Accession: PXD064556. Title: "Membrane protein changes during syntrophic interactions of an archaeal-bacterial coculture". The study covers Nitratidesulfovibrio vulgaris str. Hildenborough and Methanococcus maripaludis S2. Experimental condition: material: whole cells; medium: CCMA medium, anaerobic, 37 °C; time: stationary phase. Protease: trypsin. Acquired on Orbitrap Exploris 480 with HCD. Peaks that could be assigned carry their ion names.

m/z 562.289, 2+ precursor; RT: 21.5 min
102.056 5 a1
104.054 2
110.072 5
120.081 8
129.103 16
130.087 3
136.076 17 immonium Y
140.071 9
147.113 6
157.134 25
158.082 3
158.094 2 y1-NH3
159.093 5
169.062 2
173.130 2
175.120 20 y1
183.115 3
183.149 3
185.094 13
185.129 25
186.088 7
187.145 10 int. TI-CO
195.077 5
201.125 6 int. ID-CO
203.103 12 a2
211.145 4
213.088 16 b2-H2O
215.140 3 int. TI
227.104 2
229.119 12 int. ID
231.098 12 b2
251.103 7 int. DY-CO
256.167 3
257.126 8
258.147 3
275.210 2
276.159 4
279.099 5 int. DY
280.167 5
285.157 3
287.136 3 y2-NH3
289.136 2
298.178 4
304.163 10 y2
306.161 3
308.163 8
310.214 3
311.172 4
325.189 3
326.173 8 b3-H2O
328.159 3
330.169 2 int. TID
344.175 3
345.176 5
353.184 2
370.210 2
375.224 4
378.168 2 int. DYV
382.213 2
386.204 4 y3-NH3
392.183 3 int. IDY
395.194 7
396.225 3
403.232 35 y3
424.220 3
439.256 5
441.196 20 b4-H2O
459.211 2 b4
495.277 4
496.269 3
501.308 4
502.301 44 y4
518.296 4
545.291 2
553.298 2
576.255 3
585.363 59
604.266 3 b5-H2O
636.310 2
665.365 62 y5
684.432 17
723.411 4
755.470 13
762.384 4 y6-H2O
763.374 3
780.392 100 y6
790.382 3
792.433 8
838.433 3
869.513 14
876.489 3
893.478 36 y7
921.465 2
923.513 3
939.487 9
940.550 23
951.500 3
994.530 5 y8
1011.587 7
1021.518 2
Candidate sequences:
#1 ETIDYVVER (confidence 99%)
Modified residues: none
Chemical formula: C49H78N12O18
Intensity explained: 52%
Bond coverage: 8 of 8
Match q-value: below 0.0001
Protein match: M18 family aminopeptidase (DVU_2884, Q727H1)
Organism: Nitratidesulfovibrio vulgaris
Likely interfering peptide: LAANAVPLVEK, 2+, precursor 562.84. Ions: y1 147.113, b2 185.129, b3 256.167, y2 276.159, b4 370.210, y3 375.224, y5 585.363, y6 684.432, y7 755.470, y8 869.513, y9 940.550, y10 1011.587